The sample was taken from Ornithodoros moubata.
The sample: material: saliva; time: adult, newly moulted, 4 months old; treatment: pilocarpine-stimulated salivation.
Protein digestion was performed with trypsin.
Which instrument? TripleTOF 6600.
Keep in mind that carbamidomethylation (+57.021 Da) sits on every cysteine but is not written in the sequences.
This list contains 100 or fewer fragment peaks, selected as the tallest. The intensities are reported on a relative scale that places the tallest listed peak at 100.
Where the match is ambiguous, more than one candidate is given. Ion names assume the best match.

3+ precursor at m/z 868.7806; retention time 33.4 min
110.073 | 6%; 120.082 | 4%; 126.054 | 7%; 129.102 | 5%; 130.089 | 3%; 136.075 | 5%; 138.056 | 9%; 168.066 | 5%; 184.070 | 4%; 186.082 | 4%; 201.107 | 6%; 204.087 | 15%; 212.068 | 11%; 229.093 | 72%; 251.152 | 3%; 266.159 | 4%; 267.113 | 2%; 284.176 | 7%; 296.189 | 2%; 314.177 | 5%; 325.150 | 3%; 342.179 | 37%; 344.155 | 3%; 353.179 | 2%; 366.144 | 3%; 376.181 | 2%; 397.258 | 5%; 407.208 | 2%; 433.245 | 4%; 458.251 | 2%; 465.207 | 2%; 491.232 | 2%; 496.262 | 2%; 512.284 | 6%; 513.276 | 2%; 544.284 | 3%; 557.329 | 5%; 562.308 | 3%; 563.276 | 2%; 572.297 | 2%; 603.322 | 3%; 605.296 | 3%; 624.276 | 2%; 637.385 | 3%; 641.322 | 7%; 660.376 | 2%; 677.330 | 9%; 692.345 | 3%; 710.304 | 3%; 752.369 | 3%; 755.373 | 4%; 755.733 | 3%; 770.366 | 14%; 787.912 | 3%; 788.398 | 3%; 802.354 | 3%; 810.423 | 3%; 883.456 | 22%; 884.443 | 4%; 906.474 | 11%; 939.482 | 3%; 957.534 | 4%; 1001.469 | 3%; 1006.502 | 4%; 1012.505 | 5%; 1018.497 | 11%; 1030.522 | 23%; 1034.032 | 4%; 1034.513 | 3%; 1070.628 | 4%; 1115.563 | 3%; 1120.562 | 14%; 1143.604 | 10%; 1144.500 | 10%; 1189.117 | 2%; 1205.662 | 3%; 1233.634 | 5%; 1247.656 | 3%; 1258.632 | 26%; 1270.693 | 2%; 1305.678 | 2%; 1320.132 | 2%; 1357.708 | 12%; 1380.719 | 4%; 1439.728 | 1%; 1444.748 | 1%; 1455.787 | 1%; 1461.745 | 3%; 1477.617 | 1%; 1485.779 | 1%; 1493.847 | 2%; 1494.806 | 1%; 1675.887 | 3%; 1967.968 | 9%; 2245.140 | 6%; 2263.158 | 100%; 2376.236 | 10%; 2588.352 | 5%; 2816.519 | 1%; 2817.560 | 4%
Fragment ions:
mz,ion
284.176,y2 +HK
397.258,y3 +L
512.284,y4 +D
641.322,y5 +E
770.366,y6 +E
883.456,y7 +L
1030.522,y8 +F
1143.604,y9 +L
572.297,y9++
1258.632,y10 +D
1357.708,y11 +V
1485.779,y12 +K
1967.968,y16
1034.032,y17++ +V
2263.158,y19 +PV
2376.236,y20 +L
229.093,b2 +NN
342.179,b3 +L
637.385,b6 +PVV
1018.497,b9 +HED
1247.656,b11 +TK
1461.745,b13 +VD
787.912,b14++ +L
129.102,y1-H2O
130.089,y1-NH3
266.159,y2-H2O
752.369,y6-H2O
1012.505,y8-H2O
2245.140,y19-H2O
212.068,b2-NH3
325.150,b3-NH3
1001.469,b9-NH3
314.177,a3
251.152,internal LH
267.113,internal HE
376.181,internal DLF
562.308,internal PVVHE
677.330,internal PVVHED
110.073,immonium H
120.082,immonium F
Potential peptides:
1. NNLPVVHEDTKVDLFLEEDLHK (99%)
Error: -1.2 ppm; Backbone bonds with an ion: 16 of 21; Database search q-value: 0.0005; Source protein: Vitellogenin-1 (A0A1Z5LIL2); Protein's organism: Ornithodoros moubata